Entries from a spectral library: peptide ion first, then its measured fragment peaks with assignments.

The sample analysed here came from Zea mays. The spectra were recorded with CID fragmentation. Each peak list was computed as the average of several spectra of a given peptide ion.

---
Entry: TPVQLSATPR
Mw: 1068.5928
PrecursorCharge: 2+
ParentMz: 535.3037
data:
  255.141: 0.05  # y2-NH3
  272.167: 0.04  # y2
  280.164: 0.04  # b3-H2O
  298.173: 0.07  # b3
  325.180: 0.08  # int PVQ
  377.708: 0.05  # y7-H2O(2+)
  426.228: 0.20  # b4
  430.221: 0.06
  438.264: 0.06  # int PVQL
  444.250: 0.09  # y4
  450.246: 0.22
  476.263: 0.06  # y9-NH3(2+)
  484.771: 0.25  # y9(2+)
  511.316: 0.04  # a5
  526.292: 0.07  # precursor-H2O(2+)
  526.786: 0.05  # precursor-NH3(2+)
  531.279: 0.51  # y5
  539.311: 0.08  # b5
  626.345: 0.04  # b6
  644.363: 0.80  # y6
  686.338: 0.10
  705.383: 0.06
  728.393: 0.04
  754.410: 0.07  # y7-H2O
  755.395: 0.15  # y7-NH3
  772.420: 1.00  # y7
  783.389: 0.15
  802.435: 0.24
  854.461: 0.04  # y8-NH3
  871.489: 0.50  # y8
  881.469: 0.04
  899.485: 0.11
  968.539: 0.07  # y9
P(correct): 99%

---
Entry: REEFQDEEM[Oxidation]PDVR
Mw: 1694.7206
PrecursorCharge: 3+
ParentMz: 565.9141
data:
  274.182: 0.25  # y2
  415.189: 0.35  # b3
  486.259: 1.00  # y4
  534.255: 0.18  # a4
  544.572: 0.26  # precursor-CH4SO(3+)
  562.253: 0.68  # b4
  569.294: 0.17  # y5-CH4SO
  579.281: 0.27
  633.294: 0.44  # y5
  662.315: 0.15  # a5
  690.310: 0.55  # b5
  698.335: 0.21  # y6-CH4SO
  744.326: 0.10  # y6-H2O
  762.334: 0.43  # y6
  788.309: 0.17  # b6-NH3
  805.336: 0.61  # b6
  827.374: 0.08  # y7-CH4SO
  873.367: 0.06  # y7-H2O
  891.374: 0.13  # y7
  917.354: 0.08  # b7-NH3
  934.377: 0.41  # b7
  942.407: 0.07  # y8-CH4SO
  988.394: 0.05  # y8-H2O
  1006.399: 0.15  # y8
  1063.421: 0.26  # b8
P(correct): 99%

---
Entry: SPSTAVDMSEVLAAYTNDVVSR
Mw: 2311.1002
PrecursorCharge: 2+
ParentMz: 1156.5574
data:
  361.212: 0.21  # y3
  426.191: 0.18  # b5-H2O
  444.202: 0.33  # b5
  515.275: 0.15  # a6
  543.269: 0.62  # b6
  575.307: 0.20  # y5
  581.332: 0.50
  658.295: 0.52  # b7
  689.347: 0.31  # y6
  789.334: 0.50  # b8
  790.395: 0.79  # y7
  864.480: 0.27
  876.363: 0.26  # b9
  953.456: 1.00  # y8
  987.395: 0.17  # b10-H2O
  1005.405: 0.35  # b10
  1024.493: 0.89  # y9
  1031.030: 0.40
  1040.035: 0.48
  1075.553: 0.72
  1095.530: 0.84  # y10
  1104.473: 0.57  # b11
  1125.575: 0.26
  1147.539: 0.30  # precursor-H2O(2+)
  1149.058: 0.25
  1208.612: 0.49  # y11
  1217.557: 0.39  # b12
  1288.591: 0.26  # b13
  1307.679: 0.19  # y12
  1359.630: 0.22  # b14
  1523.743: 0.14  # y14
P(correct): 99%

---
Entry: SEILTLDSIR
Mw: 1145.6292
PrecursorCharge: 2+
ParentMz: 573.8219
data:
  189.083: 0.02  # a2
  217.078: 0.07  # b2
  312.147: 0.01  # b3-H2O
  330.160: 0.14  # b3
  358.205: 0.01  # y3-NH3
  375.228: 0.10  # y3
  413.200: 0.01
  443.245: 0.04  # b4
  456.774: 0.03  # y8-H2O(2+)
  473.225: 0.02  # y4-NH3
  490.255: 0.12  # y4
  526.280: 0.04  # b5-H2O
  544.288: 0.02  # b5
  564.807: 0.01  # precursor-H2O(2+)
  586.312: 0.01  # y5-NH3
  603.339: 0.27  # y5
  625.344: 0.01
  660.351: 0.03
  686.376: 0.03  # y6-H2O
  687.363: 0.02  # y6-NH3
  704.385: 1.00  # y6
  714.369: 0.02
  731.434: 0.01
  773.442: 0.01
  799.456: 0.06  # y7-H2O
  817.467: 0.92  # y7
  912.539: 0.03  # y8-H2O
  930.549: 0.32  # y8
  1041.576: 0.02  # y9-H2O
P(correct): 99%

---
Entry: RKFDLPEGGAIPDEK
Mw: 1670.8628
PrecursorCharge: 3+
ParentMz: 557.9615
data:
  258.147: 0.24  # y2-H2O
  276.154: 0.26  # y2
  322.685: 0.19
  488.243: 0.94  # y4
  506.755: 0.29  # y10(2+)
  536.288: 0.08  # b10(2+)
  547.303: 0.98  # b4
  548.296: 0.09
  601.334: 0.08  # y5
  632.392: 0.12  # a5
  643.358: 0.04  # b5-NH3
  660.393: 1.00  # b5
  660.474: 0.04
  672.349: 0.04  # y6
  698.876: 0.08  # b13(2+)
  729.386: 0.22  # y7
  786.408: 0.79  # y8
  915.451: 0.36  # y9
  925.451: 0.08
  1012.490: 0.09  # y10
  1071.579: 0.11  # b10
P(correct): 99%